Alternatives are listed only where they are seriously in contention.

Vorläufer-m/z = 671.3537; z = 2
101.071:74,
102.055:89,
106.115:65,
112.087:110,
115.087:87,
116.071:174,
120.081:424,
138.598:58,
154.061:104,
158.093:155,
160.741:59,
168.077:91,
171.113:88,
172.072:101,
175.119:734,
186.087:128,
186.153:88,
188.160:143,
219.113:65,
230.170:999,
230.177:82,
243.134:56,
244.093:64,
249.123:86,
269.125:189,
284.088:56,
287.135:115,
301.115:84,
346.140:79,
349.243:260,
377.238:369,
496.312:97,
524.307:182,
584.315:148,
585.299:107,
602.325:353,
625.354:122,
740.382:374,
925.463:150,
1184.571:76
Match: (tmt)-FFTDQGLER
Confidence: confident, 99%
Modified residues: a TMT 6/10/11-plex tag on the N-terminus; Calculated monoisotopic mass: 1340.6928 Da; Error: +0.1 ppm; Share of listed intensity explained: 78%; Backbone bonds with an ion: 6 of 8; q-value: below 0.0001; Observed mass: 1340.693 Da
Ions assigned:
101.071	imm(Q)
102.055	imm(E)
112.087	imm(R-NH3)
120.081	imm(F)
158.093	y1-NH3
171.113	int GL
175.119	y1
186.087	int QG
230.170	intact tag
243.134	int LE
244.093	int DQ
249.123	int FT
287.135	y2-NH3
301.115	int DQG
349.243	a1
377.238	b1
496.312	a2
524.307	b2
584.315	y5-H2O
585.299	y5-NH3
602.325	y5
625.354	b3
740.382	b4
925.463	b6

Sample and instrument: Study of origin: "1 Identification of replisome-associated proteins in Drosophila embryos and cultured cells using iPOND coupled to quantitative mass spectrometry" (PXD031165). Sample: Drosophila melanogaster. Conditions of this sample: material: whole embryos; time: 3-5 h after egg laying (post-MZT); extract: iPOND streptavidin pull-down of EdU-labelled nascent chromatin; multiplexed conditions: EdU pulse and thymidine chase replicates. Digest: trypsin. Which fragmentation method? HCD.